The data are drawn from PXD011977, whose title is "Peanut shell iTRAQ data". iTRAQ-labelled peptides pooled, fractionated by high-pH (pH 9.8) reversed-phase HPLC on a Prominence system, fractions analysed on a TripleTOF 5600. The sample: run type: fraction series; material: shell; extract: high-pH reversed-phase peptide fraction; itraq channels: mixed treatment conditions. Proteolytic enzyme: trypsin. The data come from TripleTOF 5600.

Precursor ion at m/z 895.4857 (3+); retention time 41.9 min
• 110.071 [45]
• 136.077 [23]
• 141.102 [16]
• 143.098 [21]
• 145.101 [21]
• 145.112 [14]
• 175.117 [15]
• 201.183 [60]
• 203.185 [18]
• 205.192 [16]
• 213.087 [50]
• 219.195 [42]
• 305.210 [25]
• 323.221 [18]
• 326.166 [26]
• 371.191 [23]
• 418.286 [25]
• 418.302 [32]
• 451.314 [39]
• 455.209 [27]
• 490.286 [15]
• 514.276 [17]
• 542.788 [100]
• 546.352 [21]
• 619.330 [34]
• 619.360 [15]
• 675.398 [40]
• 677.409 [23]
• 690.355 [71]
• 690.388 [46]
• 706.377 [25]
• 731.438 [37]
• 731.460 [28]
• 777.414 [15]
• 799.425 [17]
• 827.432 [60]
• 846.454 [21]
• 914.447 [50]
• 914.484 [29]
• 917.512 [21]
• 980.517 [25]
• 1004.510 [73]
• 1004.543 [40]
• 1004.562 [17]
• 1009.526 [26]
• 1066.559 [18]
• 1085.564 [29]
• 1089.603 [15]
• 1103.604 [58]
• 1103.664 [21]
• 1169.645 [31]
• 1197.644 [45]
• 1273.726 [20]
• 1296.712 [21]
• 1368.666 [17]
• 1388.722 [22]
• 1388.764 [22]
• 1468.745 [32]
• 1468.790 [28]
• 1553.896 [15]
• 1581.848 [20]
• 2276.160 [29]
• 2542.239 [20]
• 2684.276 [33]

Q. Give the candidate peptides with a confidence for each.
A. {"(+304.21)-GQEAHSLGLVDGLVSADALVTTAR": "99%"}

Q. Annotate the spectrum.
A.
y1: 175.12
y7: 731.44
y8: 846.45
y9: 917.51
y10: 1004.54
y11: 1103.60
y13: 1273.73
y14: 1388.72
b2: 490.29
b3: 619.33
b5: 827.43
b6: 914.45
b7(2+): 514.28
b8(2+): 542.79
b9: 1197.64
b10: 1296.71
b11(2+): 706.38
b12: 1468.79
b13: 1581.85
b21(2+): 1169.65
b7-18: 1009.53
b8-18: 1066.56
b18-17(2+): 1004.51
int(ADAL): 371.19
immonium H: 110.07
whole tag: 305.21